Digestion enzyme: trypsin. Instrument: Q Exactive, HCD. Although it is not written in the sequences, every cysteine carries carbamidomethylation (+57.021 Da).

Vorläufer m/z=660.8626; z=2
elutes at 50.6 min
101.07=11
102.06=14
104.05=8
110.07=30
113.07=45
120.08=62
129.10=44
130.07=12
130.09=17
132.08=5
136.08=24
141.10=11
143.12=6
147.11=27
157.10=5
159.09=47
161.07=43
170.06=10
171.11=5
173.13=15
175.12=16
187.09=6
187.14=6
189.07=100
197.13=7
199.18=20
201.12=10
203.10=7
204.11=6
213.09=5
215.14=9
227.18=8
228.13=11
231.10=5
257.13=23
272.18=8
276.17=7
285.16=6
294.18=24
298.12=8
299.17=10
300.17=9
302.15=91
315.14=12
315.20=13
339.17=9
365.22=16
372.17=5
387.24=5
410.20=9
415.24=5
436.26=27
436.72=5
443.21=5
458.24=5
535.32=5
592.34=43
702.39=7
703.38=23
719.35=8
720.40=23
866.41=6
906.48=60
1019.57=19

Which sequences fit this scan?
GMLLWQGVAAFK
Est. probability: 0.99
Next best: none close

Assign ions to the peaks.
  147.11 y1
  294.18 y2
  365.22 y3
  436.26 y4
  535.32 y5
  592.34 y6
  720.40 y7
  906.48 y8
  1019.57 y9
  189.07 b2
  302.15 b3
  415.24 b4
  129.10 y1-H2O
  130.09 y1-NH3
  276.17 y2-H2O
  703.38 y7-NH3
  161.07 a2
  387.24 a4
  143.12 internal VA-CO
  157.10 internal GV
  171.11 internal VA
  199.18 internal LL-CO
  227.18 internal LL
  228.13 internal GVA
  272.18 internal LW-CO
  285.16 internal QGV
  299.17 internal GVAA
  300.17 internal LW
  315.14 internal WQ
  372.17 internal WQG
  101.07 Imm-Q
  104.05 Imm-M
  120.08 Imm-F
  159.09 Imm-W

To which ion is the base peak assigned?
The ion b2 accounts for m/z 189.07: the first 2 residues (GM), charge 1+.

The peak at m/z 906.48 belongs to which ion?
Peak m/z 906.48 -> y8: the last 8 residues (WQGVAAFK), charge 1+.

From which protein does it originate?
Shikimate dehydrogenase (NADP(+)) (aroE_1, A0A173VUY0), residues 260 to 271; the same sequence is also encoded elsewhere (other genes: 1).

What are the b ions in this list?
b2, b3 and b4.